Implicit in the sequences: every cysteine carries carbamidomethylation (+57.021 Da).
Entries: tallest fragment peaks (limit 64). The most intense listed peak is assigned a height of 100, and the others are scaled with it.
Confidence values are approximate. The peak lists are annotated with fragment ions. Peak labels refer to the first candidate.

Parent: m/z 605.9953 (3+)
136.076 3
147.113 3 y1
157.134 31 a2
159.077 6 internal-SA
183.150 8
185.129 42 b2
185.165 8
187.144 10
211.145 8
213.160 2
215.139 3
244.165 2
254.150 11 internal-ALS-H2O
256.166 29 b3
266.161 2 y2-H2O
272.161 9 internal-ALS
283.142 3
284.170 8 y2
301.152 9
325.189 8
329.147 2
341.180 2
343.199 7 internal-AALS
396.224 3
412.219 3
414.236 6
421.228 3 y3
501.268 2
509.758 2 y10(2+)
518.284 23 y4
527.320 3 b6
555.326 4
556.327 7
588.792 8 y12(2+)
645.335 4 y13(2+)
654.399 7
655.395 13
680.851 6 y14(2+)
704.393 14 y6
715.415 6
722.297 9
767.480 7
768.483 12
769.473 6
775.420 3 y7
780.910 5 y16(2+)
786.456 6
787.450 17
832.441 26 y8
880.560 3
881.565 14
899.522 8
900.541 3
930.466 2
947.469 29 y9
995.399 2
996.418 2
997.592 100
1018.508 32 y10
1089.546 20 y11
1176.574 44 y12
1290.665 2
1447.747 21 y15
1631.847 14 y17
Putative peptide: LAALSALSAADGAVSPHHK [99%]
Theoretical neutral mass: 1814.9639 Da | Precursor mass error: +0.1 ppm | Backbone bonds with an ion: 16 of 18 | Source protein: Transport and Golgi organization protein 1 isoform X1 (LOC113497733, A0A7E5VY16) | Position in protein: 1030-1048 | Taxon: Trichoplusia ni

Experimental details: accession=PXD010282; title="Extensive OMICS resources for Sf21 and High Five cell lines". Species listed for the study: Spodoptera frugiperda and Trichoplusia ni. Experimental condition: strain: High Five; material: cells; extract: tryptic peptides, high pH reversed-phase prefractionated; method: MaxQuant Andromeda peak list, HCD FTMS. Enzyme used for proteolysis: trypsin. Note that fragments of known charge are reported as if singly charged.